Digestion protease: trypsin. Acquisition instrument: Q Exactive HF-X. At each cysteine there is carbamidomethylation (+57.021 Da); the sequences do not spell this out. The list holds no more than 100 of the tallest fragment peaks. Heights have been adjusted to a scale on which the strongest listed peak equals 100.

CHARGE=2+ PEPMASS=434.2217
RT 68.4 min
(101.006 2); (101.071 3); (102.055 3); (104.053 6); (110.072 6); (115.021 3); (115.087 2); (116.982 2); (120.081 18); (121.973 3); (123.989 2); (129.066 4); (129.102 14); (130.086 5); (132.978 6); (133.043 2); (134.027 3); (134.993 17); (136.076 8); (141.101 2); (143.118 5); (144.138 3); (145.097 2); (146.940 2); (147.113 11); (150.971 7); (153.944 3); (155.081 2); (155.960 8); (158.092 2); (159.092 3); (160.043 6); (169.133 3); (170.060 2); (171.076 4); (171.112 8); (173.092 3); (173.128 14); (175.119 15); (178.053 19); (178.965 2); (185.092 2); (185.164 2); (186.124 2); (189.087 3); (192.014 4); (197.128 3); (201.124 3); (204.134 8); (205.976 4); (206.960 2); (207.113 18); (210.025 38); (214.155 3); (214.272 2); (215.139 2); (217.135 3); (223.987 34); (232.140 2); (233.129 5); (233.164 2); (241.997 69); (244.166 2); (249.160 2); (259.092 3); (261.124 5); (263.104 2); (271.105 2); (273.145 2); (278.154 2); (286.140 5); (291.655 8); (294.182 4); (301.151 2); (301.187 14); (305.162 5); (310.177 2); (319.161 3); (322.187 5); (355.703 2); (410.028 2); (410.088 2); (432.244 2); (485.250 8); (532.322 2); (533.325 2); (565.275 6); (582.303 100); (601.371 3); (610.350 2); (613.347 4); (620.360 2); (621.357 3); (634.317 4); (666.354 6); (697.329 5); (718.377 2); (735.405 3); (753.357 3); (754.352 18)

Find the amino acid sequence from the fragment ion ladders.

The precursor, m/z 434.2217 with charge state 2+, has neutral mass 866.429 Da.

Series: y; read from: C-terminus; start: water plus a proton (19.018):
y1 175.119: +156.101 = R
y2 322.187: +147.068 = F
y3 485.250: +163.063 = Y
y4 582.303: +97.053 = P
y5 697.329: +115.026 = D
y6 754.352: +57.023 = G
The gap from the last y ion to the whole peptide (MH+) is 113.08, which corresponds to L/I

With a proton (1.007) as the starting point, the b ladder from the N-terminus reads:
b2 171.112: +170.105 = a mass that would fit A + V, or G + L/I
b3 286.140: +115.028 = D

The match is the peptide IGDPYFR. Its calculated mass is 866.429 Da. Caveat: nothing in these steps tells L from I.

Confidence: 0.99
Annotated peaks: 120.081 (Imm-F) | 136.076 (Imm-Y) | 143.118 (a(2)+) | 158.092 (y(1)-NH3+) | 171.112 (b(2)+) | 175.119 (y(1)+) | 286.140 (b(3)+) | 291.655 (y(4)++) | 305.162 (y(2)-NH3+) | 322.187 (y(2)+) | 485.250 (y(3)+) | 565.275 (y(4)-NH3+) | 582.303 (y(4)+) | 697.329 (y(5)+) | 754.352 (y(6)+)